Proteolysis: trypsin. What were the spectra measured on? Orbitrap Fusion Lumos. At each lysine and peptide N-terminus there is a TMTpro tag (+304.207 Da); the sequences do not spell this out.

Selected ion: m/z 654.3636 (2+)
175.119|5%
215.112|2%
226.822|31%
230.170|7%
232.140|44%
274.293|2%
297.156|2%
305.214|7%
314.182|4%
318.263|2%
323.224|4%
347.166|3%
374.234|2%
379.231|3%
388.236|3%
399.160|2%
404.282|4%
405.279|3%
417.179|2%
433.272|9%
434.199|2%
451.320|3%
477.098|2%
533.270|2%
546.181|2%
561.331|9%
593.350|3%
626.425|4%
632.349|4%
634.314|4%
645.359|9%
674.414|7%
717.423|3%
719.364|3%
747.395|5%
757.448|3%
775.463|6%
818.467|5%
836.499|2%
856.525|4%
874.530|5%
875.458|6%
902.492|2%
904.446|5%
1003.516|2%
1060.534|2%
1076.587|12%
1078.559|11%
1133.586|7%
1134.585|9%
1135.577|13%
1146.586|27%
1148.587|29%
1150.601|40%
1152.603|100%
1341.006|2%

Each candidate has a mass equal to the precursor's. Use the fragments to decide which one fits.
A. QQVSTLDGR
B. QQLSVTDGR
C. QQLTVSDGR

Option C. Series b and y, matched ions: 8 for A, 10 for B and 14 for C.

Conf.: confident
Peak annotations:
ion	m/z
y1	175.12
y2	232.14
y3	347.17
y4	434.20
y5	533.27
y6	634.31
y7	747.40
y8	875.46
b1	433.27
b2	561.33
b3	674.41
b4	775.46
b5	874.53
b7	1076.59
y2-17	215.11
b4-18	757.45
b5-18	856.53
a1	405.28
precursor-18^2	645.36
whole tag	305.21